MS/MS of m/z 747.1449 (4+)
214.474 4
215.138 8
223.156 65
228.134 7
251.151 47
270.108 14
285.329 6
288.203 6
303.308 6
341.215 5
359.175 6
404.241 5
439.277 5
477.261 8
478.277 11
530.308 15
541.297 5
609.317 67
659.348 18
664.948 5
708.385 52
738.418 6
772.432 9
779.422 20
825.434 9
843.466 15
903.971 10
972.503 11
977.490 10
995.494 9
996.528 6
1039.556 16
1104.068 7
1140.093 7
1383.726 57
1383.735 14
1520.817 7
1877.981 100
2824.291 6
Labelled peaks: 1877.981 (y17), 609.317 (b5), 223.156 (a2), 1383.726 (y12), 708.385 (b6), 251.151 (b2), 779.422 (b7), 659.348 (y5), 1039.556 (y19^2+), 843.466 (y7), 530.308 (y4), 478.277 (b4), 972.503 (y8), 903.971 (y16^2+), 977.490 (b9-H2O), 772.432 (y6), 995.494 (b9), 1104.068 (y20^2+), 228.134 (int. IN), 359.175 (int. INM)
First choice: HIINMVAESIASAKHPEGKEALELQNR (confidence 99%)
Elemental formula: C128H213N39O41S | Cleavages seen: 15 of 26 | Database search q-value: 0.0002 | Protein: Uncharacterized protein (NVIE_005330, A0A060HDC1) | Location: 522-548 | Species: Nitrososphaera viennensis | Order not fixed by the main ion series: H1-I2, I3-N4, S12-H15, P16-K19, L24-R27

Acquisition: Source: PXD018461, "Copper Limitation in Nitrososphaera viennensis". Species of origin: Nitrososphaera viennensis EN76. Experimental condition: strain: EN76; material: cells; treatment: copper limitation (TETA chelator); time: 13 days; extract: TRIzol protein extract. Proteins were proteolysed with trypsin. For these measurements the instrument was Q Exactive Plus. Charge deconvolution was applied to those fragments whose charge was readable.